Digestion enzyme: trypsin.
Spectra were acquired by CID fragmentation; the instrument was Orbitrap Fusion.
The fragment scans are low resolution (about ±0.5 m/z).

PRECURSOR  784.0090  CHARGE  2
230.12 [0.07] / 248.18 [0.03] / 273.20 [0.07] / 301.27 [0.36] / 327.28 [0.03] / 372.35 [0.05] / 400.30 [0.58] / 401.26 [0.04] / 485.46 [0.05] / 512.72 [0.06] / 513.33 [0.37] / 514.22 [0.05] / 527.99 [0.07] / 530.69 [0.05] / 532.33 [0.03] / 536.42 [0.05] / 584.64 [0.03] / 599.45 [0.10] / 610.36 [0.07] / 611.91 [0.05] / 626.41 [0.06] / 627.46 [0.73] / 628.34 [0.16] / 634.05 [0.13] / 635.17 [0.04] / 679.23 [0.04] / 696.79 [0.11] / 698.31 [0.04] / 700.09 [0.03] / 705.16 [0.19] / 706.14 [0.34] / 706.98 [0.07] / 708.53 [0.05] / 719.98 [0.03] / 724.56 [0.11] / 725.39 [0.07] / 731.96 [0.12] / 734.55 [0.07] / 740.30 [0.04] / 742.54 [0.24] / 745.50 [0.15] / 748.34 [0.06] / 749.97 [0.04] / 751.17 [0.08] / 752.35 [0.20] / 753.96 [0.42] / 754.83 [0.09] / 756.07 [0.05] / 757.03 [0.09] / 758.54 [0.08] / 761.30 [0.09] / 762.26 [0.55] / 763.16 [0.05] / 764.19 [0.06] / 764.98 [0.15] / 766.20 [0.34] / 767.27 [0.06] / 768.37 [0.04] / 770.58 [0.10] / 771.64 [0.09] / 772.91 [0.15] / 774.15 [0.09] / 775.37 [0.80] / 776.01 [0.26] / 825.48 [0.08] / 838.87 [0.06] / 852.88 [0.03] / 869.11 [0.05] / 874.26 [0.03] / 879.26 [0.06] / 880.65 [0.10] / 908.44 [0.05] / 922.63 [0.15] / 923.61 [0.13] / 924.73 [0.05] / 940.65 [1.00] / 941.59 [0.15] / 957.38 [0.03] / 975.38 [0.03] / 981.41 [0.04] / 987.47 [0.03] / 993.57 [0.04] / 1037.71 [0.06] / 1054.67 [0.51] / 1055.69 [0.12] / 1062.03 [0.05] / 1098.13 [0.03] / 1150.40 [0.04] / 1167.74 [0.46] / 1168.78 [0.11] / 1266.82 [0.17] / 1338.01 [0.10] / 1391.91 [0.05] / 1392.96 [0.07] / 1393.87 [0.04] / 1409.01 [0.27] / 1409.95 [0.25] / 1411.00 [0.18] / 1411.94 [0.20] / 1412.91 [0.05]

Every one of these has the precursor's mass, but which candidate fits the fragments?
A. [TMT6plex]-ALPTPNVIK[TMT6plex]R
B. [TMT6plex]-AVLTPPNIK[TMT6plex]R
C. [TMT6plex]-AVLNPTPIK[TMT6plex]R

The answer is C. b and y ions that find a matching peak: 8 for A, 13 for B and 18 for C.

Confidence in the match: confident
Ion assignments: 940.65 (y6+) | 775.37 (p-H2O++) | 627.46 (b4+) | 400.30 (b2+) | 1054.67 (y7+) | 1167.74 (y8+) | 513.33 (b3+) | 301.27 (b1+) | 742.54 (y4+) | 1266.82 (y9+) | 628.34 (b4+ M+1) | 941.59 (y6+ M+1) | 922.63 (b7+ or y6-H2O+) | 634.05 (y9++) | 1055.69 (y7+ M+1) | 1168.78 (y8+ M+1) | 724.56 (b5+ or y4-H2O+) | 599.45 (a4+) | 825.48 (b6+) | 273.20 (a1+) | 1392.96 (b9+) | 527.99 (y7++) | 610.36 (b4-NH3+) | 1037.71 (y7-NH3+) | 372.35 (a2+) | 485.46 (a3+) | 514.22 (b3+ M+1) | 1393.87 (b9+ M+1) | 401.26 (b2+ M+1) | 532.33 (y2+)